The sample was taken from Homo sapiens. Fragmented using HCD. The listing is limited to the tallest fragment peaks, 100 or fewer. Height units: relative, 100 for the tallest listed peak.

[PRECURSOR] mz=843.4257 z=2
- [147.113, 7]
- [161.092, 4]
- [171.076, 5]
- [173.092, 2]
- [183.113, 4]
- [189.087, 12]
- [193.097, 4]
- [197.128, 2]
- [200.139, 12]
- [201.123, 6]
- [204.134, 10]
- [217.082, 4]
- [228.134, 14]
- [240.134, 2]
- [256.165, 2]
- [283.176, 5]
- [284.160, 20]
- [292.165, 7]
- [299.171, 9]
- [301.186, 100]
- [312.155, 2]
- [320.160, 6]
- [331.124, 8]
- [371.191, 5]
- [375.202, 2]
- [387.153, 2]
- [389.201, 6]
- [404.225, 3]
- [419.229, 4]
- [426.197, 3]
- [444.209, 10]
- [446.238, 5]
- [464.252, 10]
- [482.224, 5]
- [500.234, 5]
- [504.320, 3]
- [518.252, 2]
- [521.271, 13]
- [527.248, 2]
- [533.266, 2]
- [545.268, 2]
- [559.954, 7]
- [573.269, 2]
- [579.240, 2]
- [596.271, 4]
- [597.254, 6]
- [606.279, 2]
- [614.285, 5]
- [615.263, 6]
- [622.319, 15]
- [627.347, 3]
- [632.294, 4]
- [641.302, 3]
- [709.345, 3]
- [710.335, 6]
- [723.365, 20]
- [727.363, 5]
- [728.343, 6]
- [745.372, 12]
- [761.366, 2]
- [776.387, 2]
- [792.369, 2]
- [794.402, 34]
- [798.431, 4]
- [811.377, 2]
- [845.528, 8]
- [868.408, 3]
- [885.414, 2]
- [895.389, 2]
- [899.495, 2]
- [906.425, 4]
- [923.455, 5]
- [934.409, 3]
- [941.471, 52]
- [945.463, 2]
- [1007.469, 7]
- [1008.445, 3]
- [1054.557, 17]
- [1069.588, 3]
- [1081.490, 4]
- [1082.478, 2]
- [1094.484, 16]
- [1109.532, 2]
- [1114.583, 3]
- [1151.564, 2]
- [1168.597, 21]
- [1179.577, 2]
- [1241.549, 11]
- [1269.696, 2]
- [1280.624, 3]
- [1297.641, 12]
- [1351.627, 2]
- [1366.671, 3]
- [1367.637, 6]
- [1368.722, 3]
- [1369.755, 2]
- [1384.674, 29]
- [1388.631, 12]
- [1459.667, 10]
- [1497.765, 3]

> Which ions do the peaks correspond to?
147.113,y1
161.092,a2
171.076,b2-H2O
173.092,int(AT)
183.113,int(IS-H2O)
189.087,b2
200.139,int(NL-CO)
201.123,int(IS)
204.134,y2
217.082,int(SE)
228.134,int(NL)
283.176,y3-H2O
284.160,b3-H2O
301.186,y3
320.160,int(FAT)
331.124,int(SEN)
371.191,b4-H2O
375.202,int(NLF)
389.201,b4
444.209,int(ISEN)
446.238,y4-H2O
464.252,y4
500.234,b5-H2O
521.271,y5
615.263,b6-NH3
622.319,y6
632.294,b6
723.365,y7
727.363,b7-H2O
728.343,b7-NH3
745.372,b7
776.387,y8-H2O
794.402,y8
923.455,y9-H2O
941.471,y9
945.463,b9-H2O
1054.557,y10
1151.564,y11-NH3
1168.597,y11
1280.624,y12-NH3
1297.641,y12
1366.671,y13-H2O
1367.637,b13-H2O
1384.674,y13
1497.765,y14

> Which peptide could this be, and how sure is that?
  STISENLFATTGYPGK: 0.99

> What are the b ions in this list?
b2, b4, b6 and b7.

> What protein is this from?
Nucleoporin Nup37 (NUP37, Q8NFH4), residues 260 to 275.

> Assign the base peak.
What appears at m/z 301.186 is y3, namely the last 3 residues (PGK), charge 1+.